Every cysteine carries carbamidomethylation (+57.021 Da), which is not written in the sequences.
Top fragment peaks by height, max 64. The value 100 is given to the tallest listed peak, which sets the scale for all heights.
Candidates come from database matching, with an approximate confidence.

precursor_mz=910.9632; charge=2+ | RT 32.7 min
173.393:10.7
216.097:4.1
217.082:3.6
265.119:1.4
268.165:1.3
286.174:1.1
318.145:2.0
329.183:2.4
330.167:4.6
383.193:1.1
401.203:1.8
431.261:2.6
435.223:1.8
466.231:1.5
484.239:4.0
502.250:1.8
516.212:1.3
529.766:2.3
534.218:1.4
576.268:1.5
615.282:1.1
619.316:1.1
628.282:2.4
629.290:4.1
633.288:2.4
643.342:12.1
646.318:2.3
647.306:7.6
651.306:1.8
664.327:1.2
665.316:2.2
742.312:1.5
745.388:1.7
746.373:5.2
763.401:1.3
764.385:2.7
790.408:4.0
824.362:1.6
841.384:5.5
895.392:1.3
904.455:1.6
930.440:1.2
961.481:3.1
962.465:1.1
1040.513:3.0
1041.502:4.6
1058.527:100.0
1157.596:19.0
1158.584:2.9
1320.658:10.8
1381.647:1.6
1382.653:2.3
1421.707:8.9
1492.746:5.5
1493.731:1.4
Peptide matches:
1) SQIATYVPGNFPDNVAK: 0.98
Chemical formula: C82H125N21O26
Error: +0.8 ppm
Source protein: Bacterial extracellular solute-binding protein (FEAC_02050, A0A0D8FX36)
Protein's organism: Ferrimicrobium acidiphilum
Observed mass: 1819.912 Da
Order not shown by the fragments: S1-Q2, P12-D13, N14-K17
Peaks accounted for: b(2) 216.097; int TY 265.119; int IAT-H2O 268.165; int IAT 286.174; b(3) 329.183; b(4)-NH3 383.193; y(4) 431.261; int ATYV 435.223; b(5)-NH3 484.239; y(10)++ 529.766; y(6) 643.342; b(6)-H2O 646.318; b(6)-NH3 647.306; b(6) 664.327; b(7)-H2O 745.388; b(7)-NH3 746.373; b(7) 763.401; y(7) 790.408; y(8) 904.455; y(9) 961.481; y(10)-H2O 1040.513; y(10)-NH3 1041.502; y(10) 1058.527; y(11) 1157.596; y(12) 1320.658; y(13) 1421.707; y(14) 1492.746

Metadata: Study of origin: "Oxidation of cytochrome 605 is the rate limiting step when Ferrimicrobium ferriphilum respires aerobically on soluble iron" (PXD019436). Organism: Ferrimicrobium acidiphilum DSM 19497. Recorded for this sample: run type: fraction series; strain: DSM 19497; material: cells; fraction: basic reverse phase fraction 09. Digestion protease: trypsin. Which instrument and fragmentation? Orbitrap Fusion and HCD.